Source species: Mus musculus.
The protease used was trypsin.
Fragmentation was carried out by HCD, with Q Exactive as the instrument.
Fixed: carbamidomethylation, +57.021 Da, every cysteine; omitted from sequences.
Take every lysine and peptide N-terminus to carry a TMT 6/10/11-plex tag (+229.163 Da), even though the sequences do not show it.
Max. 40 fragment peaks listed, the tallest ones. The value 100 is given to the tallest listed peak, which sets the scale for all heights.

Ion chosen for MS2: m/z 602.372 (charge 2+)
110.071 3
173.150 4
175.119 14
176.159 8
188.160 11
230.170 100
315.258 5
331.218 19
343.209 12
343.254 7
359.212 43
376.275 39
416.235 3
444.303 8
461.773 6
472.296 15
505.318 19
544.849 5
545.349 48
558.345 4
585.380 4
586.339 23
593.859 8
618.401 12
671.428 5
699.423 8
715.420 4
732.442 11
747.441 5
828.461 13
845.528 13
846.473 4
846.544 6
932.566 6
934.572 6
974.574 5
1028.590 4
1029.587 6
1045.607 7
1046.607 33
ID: ELGAVEK
Confidence in the match: probable, 85%
Lower-ranked matches: none in contention
Molecular formula: C48[13C]8H96N10[15N]2O16
Calculated monoisotopic mass: 1202.7276 Da
Intensity explained: 55%
Bond coverage: 4 of 6
From protein: Nucleoporin NUP188 (Nup188, Q6ZQH8)
Protein positions: 1173-1179
Neutral mass: 1202.729 Da
Stretches of unproven order: G3-V5
Fragment annotation:
376.275 y1
505.318 y2
732.442 y5
845.528 y6
359.212 b1
472.296 b2
699.423 b5
828.461 b6
715.420 y5-NH3
331.218 a1
444.303 a2
671.428 a5
593.859 precursor-NH3 2+
230.170 tag ion